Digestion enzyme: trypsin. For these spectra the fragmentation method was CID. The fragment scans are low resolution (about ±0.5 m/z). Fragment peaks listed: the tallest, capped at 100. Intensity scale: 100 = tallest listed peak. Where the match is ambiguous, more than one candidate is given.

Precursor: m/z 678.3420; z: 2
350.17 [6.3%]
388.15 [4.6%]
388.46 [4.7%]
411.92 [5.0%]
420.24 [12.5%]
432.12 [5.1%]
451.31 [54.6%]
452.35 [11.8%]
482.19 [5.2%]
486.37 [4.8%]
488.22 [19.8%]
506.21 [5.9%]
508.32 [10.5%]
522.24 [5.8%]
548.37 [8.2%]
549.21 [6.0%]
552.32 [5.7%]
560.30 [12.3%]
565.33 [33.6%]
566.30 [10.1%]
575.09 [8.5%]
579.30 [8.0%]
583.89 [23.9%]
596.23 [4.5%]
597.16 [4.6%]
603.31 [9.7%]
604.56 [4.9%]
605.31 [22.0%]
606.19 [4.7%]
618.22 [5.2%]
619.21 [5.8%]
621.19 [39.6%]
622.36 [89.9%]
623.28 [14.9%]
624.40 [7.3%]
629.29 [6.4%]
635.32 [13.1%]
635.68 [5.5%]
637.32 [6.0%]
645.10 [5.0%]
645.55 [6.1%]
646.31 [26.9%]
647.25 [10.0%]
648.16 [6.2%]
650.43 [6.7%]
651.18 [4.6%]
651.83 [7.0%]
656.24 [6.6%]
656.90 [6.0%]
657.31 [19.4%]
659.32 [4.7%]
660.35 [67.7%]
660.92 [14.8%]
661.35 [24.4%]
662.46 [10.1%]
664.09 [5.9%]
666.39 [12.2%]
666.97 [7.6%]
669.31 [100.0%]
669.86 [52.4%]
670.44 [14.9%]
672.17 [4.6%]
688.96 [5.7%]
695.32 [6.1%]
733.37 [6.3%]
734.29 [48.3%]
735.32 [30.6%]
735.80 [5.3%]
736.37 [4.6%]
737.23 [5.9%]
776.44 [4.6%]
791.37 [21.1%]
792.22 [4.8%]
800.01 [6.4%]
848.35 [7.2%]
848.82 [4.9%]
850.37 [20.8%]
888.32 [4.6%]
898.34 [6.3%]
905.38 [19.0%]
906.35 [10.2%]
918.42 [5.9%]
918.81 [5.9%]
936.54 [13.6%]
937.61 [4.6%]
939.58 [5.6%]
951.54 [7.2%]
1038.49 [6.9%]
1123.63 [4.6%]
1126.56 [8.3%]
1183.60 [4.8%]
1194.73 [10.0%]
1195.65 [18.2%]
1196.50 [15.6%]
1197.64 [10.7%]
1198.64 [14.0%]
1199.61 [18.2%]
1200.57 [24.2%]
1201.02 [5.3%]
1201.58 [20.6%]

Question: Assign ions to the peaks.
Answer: 451.31 y1+ | 565.33 y2+ | 622.36 y3+ | 850.37 y5+ | 951.54 y6+ | 1038.49 y7+ | 583.89 y8++ | 506.21 b4+ | 621.19 b5+ | 734.29 b6+ | 791.37 b7+ | 905.38 b8+ | 548.37 y2-NH3+ | 605.31 y3-NH3+ | 388.15 b3-NH3+ | 488.22 b4-H2O+ | 888.32 b8-NH3+ | 669.31 parent-H2O++ | 452.35 y1+ iso1 | 566.30 y2+ iso1 | 606.19 y3-NH3+ iso1 | 623.28 y3+ iso1 | 792.22 b7+ iso1 | 906.35 b8+ iso1

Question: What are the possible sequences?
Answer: (ac)-M(ox)QSTDLGNK(tmtpro), probability 99%